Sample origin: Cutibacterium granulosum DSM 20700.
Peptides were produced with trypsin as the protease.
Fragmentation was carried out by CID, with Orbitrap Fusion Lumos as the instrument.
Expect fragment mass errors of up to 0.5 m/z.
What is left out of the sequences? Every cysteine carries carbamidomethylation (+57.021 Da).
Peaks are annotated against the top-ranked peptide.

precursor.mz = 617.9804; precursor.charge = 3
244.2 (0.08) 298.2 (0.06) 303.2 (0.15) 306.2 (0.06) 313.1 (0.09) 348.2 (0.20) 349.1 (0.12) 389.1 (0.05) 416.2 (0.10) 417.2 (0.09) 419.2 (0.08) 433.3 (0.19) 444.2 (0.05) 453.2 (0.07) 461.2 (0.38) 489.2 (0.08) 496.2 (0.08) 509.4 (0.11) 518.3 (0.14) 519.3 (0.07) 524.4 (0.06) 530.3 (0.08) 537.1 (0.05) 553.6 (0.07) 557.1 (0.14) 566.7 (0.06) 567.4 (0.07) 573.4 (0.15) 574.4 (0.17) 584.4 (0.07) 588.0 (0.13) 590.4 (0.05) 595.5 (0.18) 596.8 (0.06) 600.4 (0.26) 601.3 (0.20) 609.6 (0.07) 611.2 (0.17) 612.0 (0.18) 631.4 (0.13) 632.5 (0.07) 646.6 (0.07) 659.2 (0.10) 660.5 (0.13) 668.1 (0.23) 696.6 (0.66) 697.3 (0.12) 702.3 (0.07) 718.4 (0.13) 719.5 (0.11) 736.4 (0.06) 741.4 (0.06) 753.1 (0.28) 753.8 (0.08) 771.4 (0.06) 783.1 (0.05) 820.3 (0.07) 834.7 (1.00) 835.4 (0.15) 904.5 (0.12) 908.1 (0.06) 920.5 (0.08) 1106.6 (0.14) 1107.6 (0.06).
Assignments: {"524.4": "y8^2", "668.1": "y11^2 +ISS", "696.6": "y12^2 +G", "753.1": "y13^2 +I", "834.7": "y14^2 +Y", "348.2": "b3 +ALY", "461.2": "b4 +I", "518.3": "b5 +G", "631.4": "b6 +I", "718.4": "b7 +S", "433.3": "a4", "611.2": "y10^2 or b11^2", "632.5": "b6 13C"}
ID: ALYIGISSYDHEQTVR
Confidence: high, 99%
Error: +1.7 ppm; Matched intensity: 42%; Residues the ladder does not order: A1-L2, Y9-R16